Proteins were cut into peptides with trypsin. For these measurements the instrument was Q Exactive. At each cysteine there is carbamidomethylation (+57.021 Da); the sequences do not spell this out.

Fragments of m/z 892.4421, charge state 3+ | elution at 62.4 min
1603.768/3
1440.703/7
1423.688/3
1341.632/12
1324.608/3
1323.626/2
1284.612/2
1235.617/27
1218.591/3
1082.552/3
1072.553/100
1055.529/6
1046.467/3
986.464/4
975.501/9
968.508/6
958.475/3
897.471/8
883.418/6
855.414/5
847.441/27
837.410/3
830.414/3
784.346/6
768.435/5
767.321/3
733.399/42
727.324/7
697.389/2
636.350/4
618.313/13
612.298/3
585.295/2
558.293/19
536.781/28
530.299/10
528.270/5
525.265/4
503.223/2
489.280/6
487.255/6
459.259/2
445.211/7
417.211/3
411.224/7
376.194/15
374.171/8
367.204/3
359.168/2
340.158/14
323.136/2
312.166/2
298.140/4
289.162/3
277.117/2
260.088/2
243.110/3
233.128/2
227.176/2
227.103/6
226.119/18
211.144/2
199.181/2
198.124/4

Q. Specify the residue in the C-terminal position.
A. Residue: arginine (R).

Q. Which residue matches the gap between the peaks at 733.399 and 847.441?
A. Between the peaks lies a gap of 114.042, matching asparagine (N), for which the residue mass is 114.043.

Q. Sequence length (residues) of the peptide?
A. The peptide has 24 residues.

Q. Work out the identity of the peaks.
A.
289.162 → y2 +NR
376.194 → y3 +S
489.280 → y4 +L
636.350 → y5 +F
733.399 → y6 +P
367.204 → y6²⁺
847.441 → y7 +N
975.501 → y8 +Q
1072.553 → y9 +P
536.781 → y9²⁺
1235.617 → y10 +Y
618.313 → y10²⁺
298.140 → b3 +APE
445.211 → b4 +F
558.293 → b5 +L
768.435 → b7 +PL
897.471 → b8 +E
968.508 → b9 +A
1082.552 → b10 +N
1284.612 → b12 +SD
1341.632 → b13 +G
1440.703 → b14 +V
1603.768 → b15 +Y
359.168 → y3-NH3
830.414 → y7-NH3
958.475 → y8-NH3
1055.529 → y9-NH3
528.270 → y9-NH3²⁺
1218.591 → y10-NH3
1323.626 → b13-H2O
1324.608 → b13-NH3
417.211 → a4
530.299 → a5
198.124 → PQ-CO internal
211.144 → LP internal
226.119 → PQ internal
227.103 → PE internal
243.110 → QN internal
260.088 → SDG internal
277.117 → EF internal
374.171 → PEF internal
411.224 → PLEA internal
487.255 → PEFL internal
503.223 → YPQN internal
525.265 → PLEAN internal
612.298 → PLEANS internal
697.389 → PEFLPL internal

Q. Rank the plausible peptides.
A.
1. APEFLPLEANSDGVYPQNPFLSNR (99%)

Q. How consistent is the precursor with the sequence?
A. The deviation from the calculated m/z of 892.4415 is +0.6 ppm.

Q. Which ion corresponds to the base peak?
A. m/z 1072.553 is due to y9, that is, the last 9 residues (PQNPFLSNR), charge 1+.